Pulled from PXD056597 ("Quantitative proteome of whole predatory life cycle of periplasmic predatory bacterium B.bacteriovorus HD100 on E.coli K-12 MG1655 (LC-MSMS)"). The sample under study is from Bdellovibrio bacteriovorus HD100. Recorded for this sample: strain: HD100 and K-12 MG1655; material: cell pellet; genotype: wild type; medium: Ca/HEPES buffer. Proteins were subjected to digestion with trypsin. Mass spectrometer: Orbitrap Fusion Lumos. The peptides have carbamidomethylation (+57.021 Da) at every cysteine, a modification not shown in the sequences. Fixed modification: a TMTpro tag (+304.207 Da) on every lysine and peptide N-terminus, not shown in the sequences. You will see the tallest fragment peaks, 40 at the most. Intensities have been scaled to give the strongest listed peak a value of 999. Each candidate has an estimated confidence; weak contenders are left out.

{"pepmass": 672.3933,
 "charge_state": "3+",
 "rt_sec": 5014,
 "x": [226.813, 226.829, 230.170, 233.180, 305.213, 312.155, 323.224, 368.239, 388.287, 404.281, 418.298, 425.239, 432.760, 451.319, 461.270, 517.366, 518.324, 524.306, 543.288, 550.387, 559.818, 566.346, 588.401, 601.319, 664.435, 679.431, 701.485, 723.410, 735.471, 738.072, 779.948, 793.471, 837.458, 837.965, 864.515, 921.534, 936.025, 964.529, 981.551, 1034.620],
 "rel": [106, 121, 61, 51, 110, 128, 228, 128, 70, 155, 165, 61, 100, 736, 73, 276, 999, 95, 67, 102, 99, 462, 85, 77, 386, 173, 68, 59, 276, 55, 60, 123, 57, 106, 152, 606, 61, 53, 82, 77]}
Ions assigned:
ion	m/z
y1+ +K	451.319
y2+ +D	566.346
y3+ +L	679.431
y4+ +N	793.471
y6+ +ST	981.551
b1+ +L	418.298
b2+ +V	517.366
b3+ +F	664.435
b4+ +A	735.471
b5+ +E	864.515
b6+ +G	921.534
b7+ +I	1034.620
y6-NH3+	964.529
tag ion	305.213
Top candidate: LVFAEGISTNLDK (confidence 0.99)
PTMs: only the fixed ones | Chemical formula: C79[13C]14H153N17[15N]4O27 | Matched intensity: 53% | Bonds covered: 11 of 12 | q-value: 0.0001 | Taxon: Bdellovibrio bacteriovorus | Observed mass: 2014.158 Da | Order taken from the database: S8-T9